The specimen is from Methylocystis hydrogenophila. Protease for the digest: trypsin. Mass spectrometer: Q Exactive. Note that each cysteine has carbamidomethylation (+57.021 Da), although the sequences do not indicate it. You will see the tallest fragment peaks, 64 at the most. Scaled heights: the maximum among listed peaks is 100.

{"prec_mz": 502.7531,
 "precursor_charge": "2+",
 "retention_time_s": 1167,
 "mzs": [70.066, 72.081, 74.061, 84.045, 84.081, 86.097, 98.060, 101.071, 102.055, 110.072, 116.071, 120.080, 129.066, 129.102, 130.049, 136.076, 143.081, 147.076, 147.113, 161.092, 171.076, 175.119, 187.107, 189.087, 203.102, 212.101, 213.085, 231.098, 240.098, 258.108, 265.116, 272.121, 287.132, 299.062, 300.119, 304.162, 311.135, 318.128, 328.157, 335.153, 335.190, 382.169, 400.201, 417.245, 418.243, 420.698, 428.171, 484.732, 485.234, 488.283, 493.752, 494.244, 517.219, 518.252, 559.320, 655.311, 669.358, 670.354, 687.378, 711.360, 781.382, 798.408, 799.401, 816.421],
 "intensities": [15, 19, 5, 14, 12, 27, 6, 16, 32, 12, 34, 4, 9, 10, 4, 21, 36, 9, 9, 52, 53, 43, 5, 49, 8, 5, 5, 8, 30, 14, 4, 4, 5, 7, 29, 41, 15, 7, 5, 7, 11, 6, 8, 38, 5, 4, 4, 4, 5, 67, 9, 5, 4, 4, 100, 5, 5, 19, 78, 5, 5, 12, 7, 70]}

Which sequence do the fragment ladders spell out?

Precursor neutral mass is 1003.492 Da (m/z 502.7531, charge state 2+).

y ions in order from the C-terminus, measured from water plus a proton (19.018):
y1 175.119: +156.101 = R
y2 304.162: +129.043 = E
y3 417.245: +113.083 = L/I
y4 488.283: +71.038 = A
y5 559.320: +71.037 = A
y6 687.378: +128.058 = Q
y7 816.421: +129.043 = E
Step from the last y ion to MH+: 188.08 = a gap, perhaps G + M, or S + T

Beginning at a proton (1.007), read the b ions from the N-terminus:
b2 189.087: +188.080 = a gap, perhaps G + M, or S + T
b3 318.128: +129.041 = E

That gives <gap 188.080>EQAALER; these steps do not settle the rest. Leu and Ile weigh the same, so both are written L.

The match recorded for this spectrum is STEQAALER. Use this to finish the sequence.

- ST: calculated 188.080, observed 188.080
Whole peptide: calculated 1003.493 Da, measured 1003.492.

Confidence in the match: 0.99
Peaks accounted for: 74.061 is Imm-T, 84.045 is Imm-E-H2O, 86.097 is Imm-L/I, 101.071 is Imm-Q, 102.055 is Imm-E, 143.081 is AA internal, 161.092 is a2, 171.076 is b2-H2O, 175.119 is y1, 189.087 is b2, 203.102 is TE-CO internal, 213.085 is TE-H2O internal, 231.098 is TE internal, 240.098 is EQ-H2O internal, 258.108 is EQ internal, 287.132 is y2-NH3, 300.119 is b3-H2O, 304.162 is y2, 318.128 is b3, 335.190 is y6-H2O++, 400.201 is y7-NH3++, 417.245 is y3, 488.283 is y4, 493.752 is parent-H2O++, 494.244 is parent-NH3++, 559.320 is y5, 670.354 is y6-NH3, 687.378 is y6, 798.408 is y7-H2O, 799.401 is y7-NH3, 816.421 is y7